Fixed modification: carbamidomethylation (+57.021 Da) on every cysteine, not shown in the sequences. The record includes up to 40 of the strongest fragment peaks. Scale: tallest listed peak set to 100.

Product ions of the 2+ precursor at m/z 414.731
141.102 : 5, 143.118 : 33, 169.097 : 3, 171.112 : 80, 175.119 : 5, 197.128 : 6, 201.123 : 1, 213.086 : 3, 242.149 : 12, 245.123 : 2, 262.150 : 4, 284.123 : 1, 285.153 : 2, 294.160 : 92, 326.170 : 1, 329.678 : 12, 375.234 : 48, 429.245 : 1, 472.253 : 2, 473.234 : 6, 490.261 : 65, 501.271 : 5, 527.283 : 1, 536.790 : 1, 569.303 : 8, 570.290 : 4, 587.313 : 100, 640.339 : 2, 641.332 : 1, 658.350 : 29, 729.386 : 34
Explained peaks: internal AP-CO = 141.10, a2+ = 143.12, internal AP = 169.10, b2+ = 171.11, y1+ = 175.12, internal LS = 201.12, internal PN[Deamidated] = 213.09, b3+ = 242.15, y2-NH3+ = 245.12, y2+ = 262.15, internal APN[Deamidated] = 284.12, y5-H2O++ = 285.15, y5++ = 294.16, internal PN[Deamidated]L = 326.17, y6++ = 329.68, y3+ = 375.23, y4-H2O+ = 472.25, y4-NH3+ = 473.23, y4+ = 490.26, y5-H2O+ = 569.30, y5-NH3+ = 570.29, y5+ = 587.31, y6-H2O+ = 640.34, y6+ = 658.35, y7+ = 729.39
Likeliest peptide: VAAPN[Deamidated]LSR
ID confidence: 0.99
Modified residues: deamidation on N5
Elemental formula: C35H61N11O12
Calculated monoisotopic mass: 827.4501 Da
Share of listed intensity explained: 97%
Protein: Coxsackievirus and adenovirus receptor (CXADR, P78310)
Observed mass: 827.447 Da
Order not shown by the fragments: none

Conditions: The specimen is from Homo sapiens. The digesting enzyme was trypsin. Fragmentation was carried out by HCD.